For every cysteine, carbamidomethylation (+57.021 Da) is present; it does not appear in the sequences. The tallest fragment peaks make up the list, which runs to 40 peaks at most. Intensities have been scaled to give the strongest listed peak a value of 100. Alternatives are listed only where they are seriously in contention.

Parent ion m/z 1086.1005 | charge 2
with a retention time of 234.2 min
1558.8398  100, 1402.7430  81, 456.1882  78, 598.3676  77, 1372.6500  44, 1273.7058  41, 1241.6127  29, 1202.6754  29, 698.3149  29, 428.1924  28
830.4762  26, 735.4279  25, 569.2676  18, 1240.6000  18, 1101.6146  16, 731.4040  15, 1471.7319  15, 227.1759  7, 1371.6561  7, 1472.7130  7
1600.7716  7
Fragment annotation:
  731.4040 y6
  830.4762 y7
  1101.6146 y10
  1202.6754 y11
  1273.7058 y12
  1402.7430 y13
  1558.8398 y15
  227.1759 b2
Top candidate: LLTADVGVEATSAIVQNLTQK (fairly high, 90%)
Modified residues: none
Protein's organism: Pseudomonas putida
Measured neutral mass: 2170.186 Da
Order taken from the database: T3-V6, G7-V8, S12-I14, Q16-K21

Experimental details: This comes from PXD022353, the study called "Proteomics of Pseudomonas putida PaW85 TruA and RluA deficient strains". The sample comes from Pseudomonas putida KT2440. Recorded for this sample: strain: PaW85 (KT2440 isogenic); material: whole cells; genotype: truA deletion; medium: M9 glucose + casamino acids; time: mid-log phase. Protease used: trypsin. What were the spectra measured on? LTQ Orbitrap XL.